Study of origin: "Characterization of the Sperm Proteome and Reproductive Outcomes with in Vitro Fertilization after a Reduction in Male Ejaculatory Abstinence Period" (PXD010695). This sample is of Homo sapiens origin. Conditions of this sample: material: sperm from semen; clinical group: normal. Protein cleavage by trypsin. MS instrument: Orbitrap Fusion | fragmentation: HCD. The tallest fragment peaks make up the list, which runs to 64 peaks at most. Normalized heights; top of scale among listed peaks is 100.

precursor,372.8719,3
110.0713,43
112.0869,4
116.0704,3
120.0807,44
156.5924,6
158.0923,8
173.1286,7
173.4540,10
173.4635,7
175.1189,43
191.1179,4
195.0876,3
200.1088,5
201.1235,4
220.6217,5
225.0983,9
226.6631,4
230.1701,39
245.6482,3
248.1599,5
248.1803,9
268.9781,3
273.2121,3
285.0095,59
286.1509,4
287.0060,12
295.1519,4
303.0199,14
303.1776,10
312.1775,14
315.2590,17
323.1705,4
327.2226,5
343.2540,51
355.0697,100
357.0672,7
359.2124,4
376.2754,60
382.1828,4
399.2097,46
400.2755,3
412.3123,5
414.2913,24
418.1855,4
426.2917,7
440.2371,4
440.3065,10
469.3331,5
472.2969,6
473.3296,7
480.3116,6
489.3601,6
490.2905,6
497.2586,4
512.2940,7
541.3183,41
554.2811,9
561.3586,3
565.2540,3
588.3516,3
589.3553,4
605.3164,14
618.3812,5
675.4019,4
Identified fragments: {"175.12": "y1 +R", "312.18": "y2 +H", "156.59": "y2^2+", "399.21": "y3 +S", "200.11": "y3^2+", "512.29": "y4 +L", "343.25": "b1 +[TMT6plex]-L", "490.29": "b2 +M[Oxidation]", "605.32": "b3 +D", "158.09": "y1-NH3", "295.15": "y2-NH3", "382.18": "y3-NH3", "426.29": "b2-CH4SO", "541.32": "b3-CH4SO", "315.26": "a1", "110.07": "imm. H", "112.09": "imm. R-NH3", "230.17": "intact tag"}
Rank 1: [TMT6plex]-LM[Oxidation]DLSHR, probability 0.98
Modified residues: a TMT 6/10/11-plex tag on the N-terminus and oxidation on M2 | Molecular formula: C44[13C]4H82N13[15N]O14S | Calculated mass: 1115.5960 Da | Mass error: -1.9 ppm | Matched intensity: 41% | Bonds covered: 6 of 6 | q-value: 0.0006 | Protein: Nucleoporin p54 (NUP54, Q7Z3B4) | Organism: Homo sapiens